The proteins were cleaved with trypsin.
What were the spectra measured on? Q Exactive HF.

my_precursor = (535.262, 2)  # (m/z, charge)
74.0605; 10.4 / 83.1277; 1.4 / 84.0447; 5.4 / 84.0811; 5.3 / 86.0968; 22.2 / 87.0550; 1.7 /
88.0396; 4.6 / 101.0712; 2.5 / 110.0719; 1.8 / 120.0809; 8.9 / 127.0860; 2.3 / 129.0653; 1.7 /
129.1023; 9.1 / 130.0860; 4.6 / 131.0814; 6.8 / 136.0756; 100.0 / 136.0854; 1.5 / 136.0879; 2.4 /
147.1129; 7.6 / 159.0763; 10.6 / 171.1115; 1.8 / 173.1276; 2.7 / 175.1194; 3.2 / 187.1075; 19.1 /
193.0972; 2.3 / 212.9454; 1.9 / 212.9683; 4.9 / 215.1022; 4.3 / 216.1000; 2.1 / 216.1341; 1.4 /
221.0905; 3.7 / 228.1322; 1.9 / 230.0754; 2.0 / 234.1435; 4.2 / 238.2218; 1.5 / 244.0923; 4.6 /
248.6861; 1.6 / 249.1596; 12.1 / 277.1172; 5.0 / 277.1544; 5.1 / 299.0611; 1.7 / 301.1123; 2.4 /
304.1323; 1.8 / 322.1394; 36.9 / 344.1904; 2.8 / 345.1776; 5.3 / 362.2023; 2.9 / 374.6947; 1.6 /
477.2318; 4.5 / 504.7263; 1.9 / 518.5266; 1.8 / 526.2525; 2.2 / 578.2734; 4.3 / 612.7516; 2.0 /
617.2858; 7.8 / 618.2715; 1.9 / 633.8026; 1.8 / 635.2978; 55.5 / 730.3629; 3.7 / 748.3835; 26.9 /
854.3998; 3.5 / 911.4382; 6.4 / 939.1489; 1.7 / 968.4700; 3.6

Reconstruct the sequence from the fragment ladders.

From precursor m/z 535.262 and charge 2+, the neutral mass comes to 1068.509 Da.

y ions, from the C-terminus, starting at water plus a proton (19.018):
y1 147.1129: +128.0951 = K
y2 234.1435: +87.0306 = S
y3 362.2023: +128.0588 = Q
y4 477.2318: +115.0295 = D
y5 578.2734: +101.0416 = T
y6 635.2978: +57.0244 = G
y7 748.3835: +113.0857 = L/I
y8 911.4382: +163.0547 = Y
y9 968.4700: +57.0318 = G
Last y -> MH+ (whole peptide): 101.05 = T

The b series goes from the N-terminus, and its starting value is a proton (1.007):
b2 159.0763: +158.0690 = a gap that may be A + S, or G + T (this step gives no order)
b3 322.1394: +163.0631 = Y

The peptide in the match is TGYLGTDQSK, at 1068.509 Da by calculation. Telling L from I takes more than these masses.

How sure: 99%
Matched peaks:
136.08,Imm-Y
635.30,y6
322.14,b3
748.38,y7
86.10,Imm-L/I
249.16,int. YL-28
159.08,b2
74.06,a1
129.10,y1-18
617.29,y6-18
147.11,y1
131.08,a2
911.44,y8
84.04,Imm-Q-17
84.08,Imm-K-17
345.18,y3-17
277.15,int. YL
244.09,int. DQ
130.09,y1-17
88.04,Imm-D
477.23,y4
578.27,y5
234.14,y2
221.09,int. GY
730.36,y7-18
968.47,y9
362.20,y3
344.19,y3-18
101.07,Imm-Q
193.10,int. GY-28
526.25,precursor-18^2
618.27,y6-17
304.13,b3-18
171.11,int. LG
374.69,y7^2
216.13,y2-18